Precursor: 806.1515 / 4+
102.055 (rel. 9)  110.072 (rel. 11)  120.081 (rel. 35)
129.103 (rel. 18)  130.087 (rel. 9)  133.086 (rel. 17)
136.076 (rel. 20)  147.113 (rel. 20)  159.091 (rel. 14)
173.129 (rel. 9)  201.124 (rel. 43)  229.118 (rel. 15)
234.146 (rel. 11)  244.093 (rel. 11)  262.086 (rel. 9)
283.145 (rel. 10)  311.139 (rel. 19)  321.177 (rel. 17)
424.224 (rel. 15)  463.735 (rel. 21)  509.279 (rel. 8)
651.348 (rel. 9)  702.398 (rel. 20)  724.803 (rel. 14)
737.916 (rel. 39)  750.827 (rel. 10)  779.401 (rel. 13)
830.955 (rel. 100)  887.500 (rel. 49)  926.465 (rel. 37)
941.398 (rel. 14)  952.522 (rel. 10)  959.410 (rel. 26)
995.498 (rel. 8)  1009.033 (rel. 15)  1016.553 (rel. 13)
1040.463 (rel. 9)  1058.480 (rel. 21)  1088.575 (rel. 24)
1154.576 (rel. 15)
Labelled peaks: 102.06 is a1, 110.07 is imm(H), 120.08 is imm(F), 129.10 is y1-H2O, 130.09 is y1-NH3, 147.11 is y1, 159.09 is imm(W), 173.13 is internal IS-CO, 201.12 is internal IS, 229.12 is internal EV, 234.15 is y2, 244.09 is internal NE, 262.09 is internal M(+15.99)N, 321.18 is y3, 702.40 is y13^2, 724.80 is b12^2, 737.92 is y14^2, 830.96 is y15^2, 887.50 is y16^2, 941.40 is b8-H2O, 959.41 is b8, 1009.03 is y18^2, 1040.46 is b9-H2O, 1058.48 is b9
Proposed sequence: ELHSEFSEVM(+15.99)NEIWASDQIRSAVLISSK [90%]
Elemental formula: C140H221N37O48S
Calculated mass: 3220.5710 Da
Precursor mass error: +1.8 ppm
Intensity explained: 68%
Taxon: Homo sapiens
Observed mass: 3220.577 Da

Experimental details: The sample under study is from Homo sapiens. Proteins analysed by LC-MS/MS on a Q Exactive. Experimental condition: method: Q Exactive, LC-MS/MS. For digestion, trypsin was used. How were the ions fragmented? By HCD.